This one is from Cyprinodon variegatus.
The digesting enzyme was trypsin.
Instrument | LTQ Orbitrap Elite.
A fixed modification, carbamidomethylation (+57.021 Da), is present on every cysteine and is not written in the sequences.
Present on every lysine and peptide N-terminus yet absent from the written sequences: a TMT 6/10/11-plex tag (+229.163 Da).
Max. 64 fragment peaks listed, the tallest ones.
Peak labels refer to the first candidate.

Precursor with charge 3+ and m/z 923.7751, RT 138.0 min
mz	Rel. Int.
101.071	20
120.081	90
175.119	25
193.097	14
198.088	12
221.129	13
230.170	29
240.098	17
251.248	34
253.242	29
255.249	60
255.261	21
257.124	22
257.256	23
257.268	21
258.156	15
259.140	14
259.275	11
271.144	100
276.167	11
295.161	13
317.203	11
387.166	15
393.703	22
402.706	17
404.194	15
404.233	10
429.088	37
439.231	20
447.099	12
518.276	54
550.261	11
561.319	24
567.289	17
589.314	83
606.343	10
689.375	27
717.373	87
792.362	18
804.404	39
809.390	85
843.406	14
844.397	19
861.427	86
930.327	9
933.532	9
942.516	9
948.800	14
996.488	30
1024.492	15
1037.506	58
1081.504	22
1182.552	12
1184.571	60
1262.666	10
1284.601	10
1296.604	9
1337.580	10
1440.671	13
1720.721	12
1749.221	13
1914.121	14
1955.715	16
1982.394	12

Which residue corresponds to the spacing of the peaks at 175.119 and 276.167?
The step is 101.048; threonine (T) has residue mass 101.048 and matches it.

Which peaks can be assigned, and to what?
[(175.119, "y1 +R"), (276.167, "y2 +T"), (439.231, "y3 +Y"), (567.289, "y4 +Q"), (809.390, "y6 +NQ"), (1037.506, "y8 +LD"), (1184.571, "y9 +F"), (317.203, "b1 +S"), (404.233, "b2 +S"), (518.276, "b3 +N"), (589.314, "b4 +A"), (717.373, "b5 +Q"), (804.404, "b6 +S"), (861.427, "b7 +G"), (1024.492, "b8 +Y"), (1081.504, "b9 +G"), (1182.552, "b10 +T"), (258.156, "y2-H2O"), (259.140, "y2-NH3"), (550.261, "y4-NH3"), (792.362, "y6-NH3"), (844.397, "b7-NH3"), (561.319, "a4"), (689.375, "a5"), (996.488, "a8"), (257.124, "int. QQ"), (404.194, "int. FQQ"), (101.071, "immonium Q"), (120.081, "immonium F"), (230.170, "tag ion")]

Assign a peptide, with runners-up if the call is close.
SSNAQSGYGTFQQFLDNQQYTR
ID confidence: 0.99

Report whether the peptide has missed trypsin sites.
There are none.

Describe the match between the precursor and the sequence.
Calculation gives m/z 923.7737, hence an error of +1.5 ppm.

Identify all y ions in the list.
y1, y2, y3, y4, y6, y8 and y9.

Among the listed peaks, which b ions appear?
b1, b2, b3, b4, b5, b6, b7, b8, b9 and b10.